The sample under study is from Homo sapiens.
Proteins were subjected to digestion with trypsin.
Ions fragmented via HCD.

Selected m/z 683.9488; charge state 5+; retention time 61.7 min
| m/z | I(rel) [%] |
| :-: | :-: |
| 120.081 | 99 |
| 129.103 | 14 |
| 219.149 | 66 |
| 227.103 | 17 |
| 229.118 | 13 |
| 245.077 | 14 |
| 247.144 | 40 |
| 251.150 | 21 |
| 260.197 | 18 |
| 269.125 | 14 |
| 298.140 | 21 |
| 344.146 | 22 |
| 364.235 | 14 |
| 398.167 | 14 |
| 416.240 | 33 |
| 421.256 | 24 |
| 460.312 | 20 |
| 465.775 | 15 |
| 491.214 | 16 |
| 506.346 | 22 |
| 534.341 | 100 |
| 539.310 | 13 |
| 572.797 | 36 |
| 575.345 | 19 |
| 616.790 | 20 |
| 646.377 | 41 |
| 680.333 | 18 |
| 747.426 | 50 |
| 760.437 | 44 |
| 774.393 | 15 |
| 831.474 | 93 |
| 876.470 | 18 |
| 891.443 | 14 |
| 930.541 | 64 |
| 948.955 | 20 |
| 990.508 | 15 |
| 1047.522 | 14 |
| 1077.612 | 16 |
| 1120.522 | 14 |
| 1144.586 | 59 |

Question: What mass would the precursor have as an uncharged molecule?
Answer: Result 3414.708 Da; calc: (m/z − 1.00728) × 5.

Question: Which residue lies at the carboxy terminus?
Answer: That is lysine (K).

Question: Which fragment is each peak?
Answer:
y(2) +LK	260.197
y(4) +TV	460.312
y(5) +D	575.345
y(6) +A	646.377
y(7) +T	747.426
y(8) +E	876.470
y(9) +N	990.508
y(11) +PG	1144.586
y(11)^2+	572.797
y(14)^2+ +M(ox)KQ	774.393
y(16)^2+ +SF	891.443
y(17)^2+ +D	948.955
y(20)^2+ +EDV	1120.522
b(2) +LH	251.150
b(3) +L	364.235
b(4) +G	421.256
b(5) +I	534.341
b(7) +PE	760.437
b(8) +A	831.474
b(8)^2+	416.240
b(9) +V	930.541
b(9)^2+	465.775
b(10) +F	1077.612
b(10)^2+	539.310
y(1)-H2O	129.103
a(5)	506.346
internal VF-CO	219.149
internal PE	227.103
internal VE	229.118
internal ED	245.077
internal VF	247.144
internal PGN	269.125
internal PEA	298.140
internal VED	344.146
internal PGNE	398.167
internal FVED	491.214
imm(F)	120.081

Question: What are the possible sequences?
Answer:
1) LHLGIPEAVFVEDVDSFM(ox)KQPGNETADTVLK | almost certain, 99%

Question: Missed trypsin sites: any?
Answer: Missed after K19; count 1.

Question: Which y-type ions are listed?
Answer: y2, y4, y5, y6, y7, y8, y9, y11, y14, y16, y17 and y20.